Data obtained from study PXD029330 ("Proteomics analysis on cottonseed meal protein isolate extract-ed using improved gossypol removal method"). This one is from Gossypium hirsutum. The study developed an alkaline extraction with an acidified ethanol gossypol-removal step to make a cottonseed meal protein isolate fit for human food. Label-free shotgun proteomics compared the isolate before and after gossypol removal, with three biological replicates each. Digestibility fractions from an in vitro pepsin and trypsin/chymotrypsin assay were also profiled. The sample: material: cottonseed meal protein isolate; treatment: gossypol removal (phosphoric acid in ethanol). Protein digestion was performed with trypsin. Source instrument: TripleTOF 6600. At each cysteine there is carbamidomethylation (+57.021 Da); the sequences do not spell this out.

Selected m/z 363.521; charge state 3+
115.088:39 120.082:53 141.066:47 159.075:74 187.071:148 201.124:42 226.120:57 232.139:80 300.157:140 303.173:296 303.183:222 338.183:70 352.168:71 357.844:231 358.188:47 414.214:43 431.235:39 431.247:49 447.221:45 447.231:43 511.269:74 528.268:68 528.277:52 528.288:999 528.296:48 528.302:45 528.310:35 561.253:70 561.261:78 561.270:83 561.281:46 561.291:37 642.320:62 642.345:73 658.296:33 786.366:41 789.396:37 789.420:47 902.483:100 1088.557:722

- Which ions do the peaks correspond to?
  232.139 [y2] | 303.173 [y3] | 431.235 [y4] | 528.288 [y5] | 642.320 [y6] | 789.396 [y7] | 902.483 [y8] | 187.071 [b2] | 300.157 [b3] | 447.221 [b4] | 561.270 [b5] | 786.366 [b7] | 414.214 [y4-NH3] | 511.269 [y5-NH3] | 159.075 [a2] | 357.844 [precursor-NH3^3] | 226.120 [int PQ] | 120.082 [imm. F]

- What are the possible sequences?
  ADIFNPQAGR, probability 99%

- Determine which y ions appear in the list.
  y2, y3, y4, y5, y6, y7 and y8.

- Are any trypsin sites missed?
  No, none.

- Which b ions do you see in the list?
  b2, b3, b4, b5 and b7.

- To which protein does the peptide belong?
  Legumin A (LEGA, P09802), residues 345 to 354; number of other genes with the same peptide: 1.